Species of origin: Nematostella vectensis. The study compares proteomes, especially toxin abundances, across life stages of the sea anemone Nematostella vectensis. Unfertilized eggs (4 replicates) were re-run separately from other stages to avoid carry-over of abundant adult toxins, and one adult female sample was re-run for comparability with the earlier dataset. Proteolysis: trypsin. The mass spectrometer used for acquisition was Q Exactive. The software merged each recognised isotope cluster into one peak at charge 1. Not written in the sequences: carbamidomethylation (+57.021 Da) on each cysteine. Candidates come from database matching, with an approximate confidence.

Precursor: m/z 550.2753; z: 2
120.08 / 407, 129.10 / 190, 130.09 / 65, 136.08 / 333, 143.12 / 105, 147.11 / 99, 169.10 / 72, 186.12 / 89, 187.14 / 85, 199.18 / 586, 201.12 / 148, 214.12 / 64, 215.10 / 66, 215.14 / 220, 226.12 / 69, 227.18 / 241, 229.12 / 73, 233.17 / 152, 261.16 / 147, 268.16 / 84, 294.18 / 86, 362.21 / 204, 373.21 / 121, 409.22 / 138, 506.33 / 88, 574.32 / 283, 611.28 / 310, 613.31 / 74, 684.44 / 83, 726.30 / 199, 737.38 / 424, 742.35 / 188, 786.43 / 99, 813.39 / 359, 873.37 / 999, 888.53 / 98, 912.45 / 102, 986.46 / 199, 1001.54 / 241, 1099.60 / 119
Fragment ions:
m/z 409.22: y3 +FSR
m/z 611.28: y5 +SD
m/z 726.30: y6 +D
m/z 873.37: y7 +F
m/z 986.46: y8 +L
m/z 227.18: b2 +IL
m/z 199.18: a2
m/z 120.08: imm. F
Ranking:
  ILFDSDFSR: 99%
Modified residues: none
Molecular formula: C50H74N12O16
Calculated mass: 1098.5346 Da
Precursor error: +1.3 ppm
Source protein: Uncharacterized protein (NEMVEDRAFT_v1g240587, A7RTL5)
Protein positions: 78-86
Taxon: Nematostella vectensis
Measured neutral mass: 1098.536 Da
Residues the ladder does not order: S5-D6, F7-R9